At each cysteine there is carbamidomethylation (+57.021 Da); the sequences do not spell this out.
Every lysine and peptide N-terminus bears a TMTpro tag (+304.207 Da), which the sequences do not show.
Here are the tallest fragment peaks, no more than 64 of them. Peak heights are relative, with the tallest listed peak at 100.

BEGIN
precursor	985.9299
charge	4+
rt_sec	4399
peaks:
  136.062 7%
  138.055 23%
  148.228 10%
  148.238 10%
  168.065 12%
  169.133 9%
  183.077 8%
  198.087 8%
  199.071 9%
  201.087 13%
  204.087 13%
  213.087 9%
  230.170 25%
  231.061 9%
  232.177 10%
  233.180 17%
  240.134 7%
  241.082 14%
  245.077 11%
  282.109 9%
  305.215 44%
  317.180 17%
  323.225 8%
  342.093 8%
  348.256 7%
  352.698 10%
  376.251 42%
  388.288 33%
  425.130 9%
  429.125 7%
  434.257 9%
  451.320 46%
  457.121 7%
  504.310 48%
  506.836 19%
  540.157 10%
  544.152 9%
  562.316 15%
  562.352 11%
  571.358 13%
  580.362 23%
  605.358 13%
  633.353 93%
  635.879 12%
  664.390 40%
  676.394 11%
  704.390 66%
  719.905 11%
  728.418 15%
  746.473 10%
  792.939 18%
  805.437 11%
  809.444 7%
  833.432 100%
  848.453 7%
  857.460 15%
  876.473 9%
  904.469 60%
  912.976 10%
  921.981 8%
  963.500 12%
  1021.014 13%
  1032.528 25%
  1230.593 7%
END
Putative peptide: AQEAEAQS(ph)EDDDEDT(ph)EEEQGEEKEK [99%]
PTMs: phosphorylation on S8 and phosphorylation on T15
Chemical formula: C135[13C]21H247N33[15N]6O74P2
Calculated monoisotopic mass: 3939.6765 Da
Precursor mass error: +3.5 ppm
From protein: Nucleolar MIF4G domain-containing protein 1 (NOM1, Q5C9Z4)
Protein's organism: Homo sapiens
Identified fragments: 451.320 [y1 +K], 580.362 [y2 +E], 506.836 [y3++ +K], 571.358 [y4++ +E], 635.879 [y5++ +E], 664.390 [y6++ +G], 728.418 [y7++ +Q], 792.939 [y8++ +E], 857.460 [y9++ +E], 921.981 [y10++ +E], 376.251 [b1 +A], 504.310 [b2 +Q], 633.353 [b3 +E], 704.390 [b4 +A], 833.432 [b5 +E], 904.469 [b6 +A], 1032.528 [b7 +Q], 562.352 [y2-H2O], 719.905 [y7-NH3++], 848.453 [y9-H2O++], 912.976 [y10-H2O++], 963.500 [y11-H3PO4++], 1021.014 [y12-H3PO4++], 1230.593 [b9-H3PO4], 348.256 [a1], 605.358 [a3], 676.394 [a4], 805.437 [a5], 876.473 [a6], 183.077 [internal-EA-H2O], 201.087 [internal-EA], 231.061 [internal-DD], 245.077 [internal-ED], 305.215 [whole tag]

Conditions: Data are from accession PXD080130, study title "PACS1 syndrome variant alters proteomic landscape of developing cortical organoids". Sample from Homo sapiens. Experimental condition: material: cortical organoids. Enzymatic digestion was performed using trypsin. Recorded with HCD fragmentation (instrument: Orbitrap Fusion Lumos).